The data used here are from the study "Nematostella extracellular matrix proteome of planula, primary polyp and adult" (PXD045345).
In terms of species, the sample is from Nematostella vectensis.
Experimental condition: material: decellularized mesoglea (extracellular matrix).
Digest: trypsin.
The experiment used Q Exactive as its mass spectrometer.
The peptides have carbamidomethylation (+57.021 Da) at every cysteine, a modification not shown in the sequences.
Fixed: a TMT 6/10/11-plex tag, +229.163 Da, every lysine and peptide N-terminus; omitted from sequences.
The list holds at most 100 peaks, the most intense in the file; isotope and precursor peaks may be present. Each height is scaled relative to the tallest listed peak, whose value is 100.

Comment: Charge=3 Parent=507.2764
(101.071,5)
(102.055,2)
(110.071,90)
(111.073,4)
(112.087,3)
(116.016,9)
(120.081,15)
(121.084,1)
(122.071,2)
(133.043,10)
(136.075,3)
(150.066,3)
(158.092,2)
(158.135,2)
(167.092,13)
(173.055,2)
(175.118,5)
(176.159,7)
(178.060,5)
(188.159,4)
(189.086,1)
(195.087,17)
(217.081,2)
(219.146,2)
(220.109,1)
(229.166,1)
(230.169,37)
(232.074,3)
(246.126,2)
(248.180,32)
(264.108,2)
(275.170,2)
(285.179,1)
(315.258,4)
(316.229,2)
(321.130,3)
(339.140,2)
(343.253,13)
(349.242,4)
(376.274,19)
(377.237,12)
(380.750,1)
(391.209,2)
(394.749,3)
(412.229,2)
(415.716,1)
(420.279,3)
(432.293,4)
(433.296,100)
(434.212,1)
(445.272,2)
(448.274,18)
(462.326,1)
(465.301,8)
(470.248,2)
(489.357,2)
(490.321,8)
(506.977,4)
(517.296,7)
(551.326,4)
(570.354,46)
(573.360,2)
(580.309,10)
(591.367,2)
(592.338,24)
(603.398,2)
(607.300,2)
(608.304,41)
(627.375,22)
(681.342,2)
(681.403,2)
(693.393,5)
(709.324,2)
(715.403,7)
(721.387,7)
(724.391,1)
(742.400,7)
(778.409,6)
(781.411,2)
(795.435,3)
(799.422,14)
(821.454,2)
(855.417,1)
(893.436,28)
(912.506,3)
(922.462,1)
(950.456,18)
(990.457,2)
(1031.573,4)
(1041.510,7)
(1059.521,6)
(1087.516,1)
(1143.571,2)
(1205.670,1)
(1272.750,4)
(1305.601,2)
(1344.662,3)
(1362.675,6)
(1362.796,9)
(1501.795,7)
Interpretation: FACIGDGHGK
Match confidence: 99%
Close rivals: none
Chemical formula: C61[13C]8H108N16[15N]2O18S | Calculated monoisotopic mass: 1518.8019 Da | Cleavages seen: 9 of 9 | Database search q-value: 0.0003 | Organism: Nematostella vectensis | Stretches of unproven order: none
Fragment annotation: imm H at 110.071, imm H isotope at 111.073, imm F at 120.081, imm F isotope at 121.084, imm C(cam) at 133.043, internal-GH-CO at 167.092, internal-GD at 173.055, internal-GH at 195.087, whole tag at 230.169, internal-AC at 232.074, a(1) at 349.242, y(1) at 376.274, b(1) at 377.237, y(6)-H2O 2+ at 391.209, a(2) at 420.279, y(2) at 433.296, b(2) at 448.274, y(3) at 570.354, a(3) at 580.309, b(3) at 608.304, y(4) at 627.375, a(4) at 693.393, b(4) at 721.387, y(5)-H2O at 724.391, y(5) at 742.400, b(5) at 778.409, y(6)-H2O at 781.411, y(6) at 799.422, b(6) at 893.436, y(7) at 912.506, a(7) at 922.462, b(7) at 950.456, a(8) at 1059.521, b(8) at 1087.516, y(9) at 1143.571